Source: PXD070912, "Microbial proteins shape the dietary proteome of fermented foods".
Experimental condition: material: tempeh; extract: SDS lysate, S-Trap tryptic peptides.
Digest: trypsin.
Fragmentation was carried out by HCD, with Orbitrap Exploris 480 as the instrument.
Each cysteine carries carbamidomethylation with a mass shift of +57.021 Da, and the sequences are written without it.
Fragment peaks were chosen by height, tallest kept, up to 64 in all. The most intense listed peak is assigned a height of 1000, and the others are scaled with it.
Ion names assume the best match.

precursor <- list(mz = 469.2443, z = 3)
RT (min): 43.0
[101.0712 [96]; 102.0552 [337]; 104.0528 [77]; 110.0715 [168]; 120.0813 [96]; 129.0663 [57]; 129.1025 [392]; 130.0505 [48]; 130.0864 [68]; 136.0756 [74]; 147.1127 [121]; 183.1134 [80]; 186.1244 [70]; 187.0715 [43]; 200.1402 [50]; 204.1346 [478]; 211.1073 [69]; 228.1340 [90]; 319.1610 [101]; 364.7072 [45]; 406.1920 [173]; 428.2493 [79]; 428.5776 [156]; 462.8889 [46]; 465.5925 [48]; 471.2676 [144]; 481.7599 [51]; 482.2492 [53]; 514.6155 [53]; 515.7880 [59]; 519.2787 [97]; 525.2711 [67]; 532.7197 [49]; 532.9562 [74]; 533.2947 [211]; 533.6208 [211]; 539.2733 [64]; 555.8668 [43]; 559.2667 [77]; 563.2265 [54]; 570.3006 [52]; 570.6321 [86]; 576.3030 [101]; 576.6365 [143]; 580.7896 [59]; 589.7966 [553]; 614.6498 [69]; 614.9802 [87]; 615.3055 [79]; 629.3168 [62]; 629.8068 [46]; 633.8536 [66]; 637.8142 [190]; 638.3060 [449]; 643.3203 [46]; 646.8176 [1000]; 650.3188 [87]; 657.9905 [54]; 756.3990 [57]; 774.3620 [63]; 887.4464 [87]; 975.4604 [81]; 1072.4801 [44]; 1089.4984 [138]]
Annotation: 104.0528 [Imm-M], 129.1025 [y1-H2O], 130.0864 [y1-NH3], 147.1127 [y1], 186.1244 [y2-H2O], 200.1402 [a2], 204.1346 [y2], 211.1073 [b2-NH3], 228.1340 [b2], 319.1610 [y3], 406.1920 [y4], 481.7599 [y9^2+], 519.2787 [y5], 539.2733 [y10^2+], 580.7896 [y11-H2O^2+], 589.7966 [y11^2+], 637.8142 [y12-H2O^2+], 638.3060 [y12-NH3^2+], 646.8176 [y12^2+], 650.3188 [y6], 756.3990 [b7], 887.4464 [b8]
Putative peptide: INTDRGVMLSDGK (99%)
Modified residues: none | Formula: C57H100N18O21S | Calculated mass: 1404.7031 Da | Intensity explained: 54% | Bond coverage: 10 of 12 | Precursor neutral mass: 1404.711 Da